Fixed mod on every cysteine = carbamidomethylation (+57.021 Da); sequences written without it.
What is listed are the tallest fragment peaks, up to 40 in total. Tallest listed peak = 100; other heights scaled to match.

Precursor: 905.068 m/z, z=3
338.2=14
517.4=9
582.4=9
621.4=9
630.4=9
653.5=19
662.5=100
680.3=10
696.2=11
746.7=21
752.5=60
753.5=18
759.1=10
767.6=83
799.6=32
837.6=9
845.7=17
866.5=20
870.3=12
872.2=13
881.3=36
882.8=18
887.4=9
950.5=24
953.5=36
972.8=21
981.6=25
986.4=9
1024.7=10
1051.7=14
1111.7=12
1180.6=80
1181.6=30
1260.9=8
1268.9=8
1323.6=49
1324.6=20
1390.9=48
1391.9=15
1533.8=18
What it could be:
1) RDYGESELTEPLPDSASNPDSDYR, 99%
Molecular formula: C113H169N31O47; Calculated mass: 2712.1787 Da; Matched intensity: 85%; Backbone bonds with an ion: 11 of 23; From protein: Uncharacterized hydrolase SAV2581 (SAV2581, Q99R57); Protein positions: 54-77; Organism: Staphylococcus aureus; Order not fixed by the main ion series: R1-E5, S6-E7, P11-L12, P13-S15, P19-D22, Y23-R24
Marked peaks: y(2) 338.2, b(5) 621.4, y(12)-H2O^2+ 653.5, y(12)^2+ 662.5, b(12)^2+ 696.2, y(6) 752.5, y(6) isotope 753.5, y(14)^2+ 767.6, b(7) 837.6, b(15)^2+ 845.7, y(7) 866.5, b(16)-H2O^2+ 872.2, b(16)^2+ 881.3, y(16)^2+ 882.8, b(8) 950.5, y(8) 953.5, b(18)-H2O^2+ 972.8, b(18)^2+ 981.6, y(9) 1024.7, b(9) 1051.7, y(10) or y(20)^2+ 1111.7, b(10) 1180.6, b(10) isotope 1181.6, y(12) 1323.6, y(12) isotope 1324.6, b(12) 1390.9, b(12) isotope 1391.9, y(14) 1533.8

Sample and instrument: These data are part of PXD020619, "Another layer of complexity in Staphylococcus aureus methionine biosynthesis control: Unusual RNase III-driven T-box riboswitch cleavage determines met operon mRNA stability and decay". Sample origin: Staphylococcus aureus subsp. aureus str. Newman. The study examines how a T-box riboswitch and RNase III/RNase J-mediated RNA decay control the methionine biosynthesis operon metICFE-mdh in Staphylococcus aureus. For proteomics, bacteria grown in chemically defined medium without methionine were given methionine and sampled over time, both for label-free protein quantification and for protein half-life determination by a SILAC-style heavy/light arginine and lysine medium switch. The protein sample was treated with trypsin for digestion. The fragments were produced by CID. Fragment masses are of low resolution, good to about 0.5 m/z.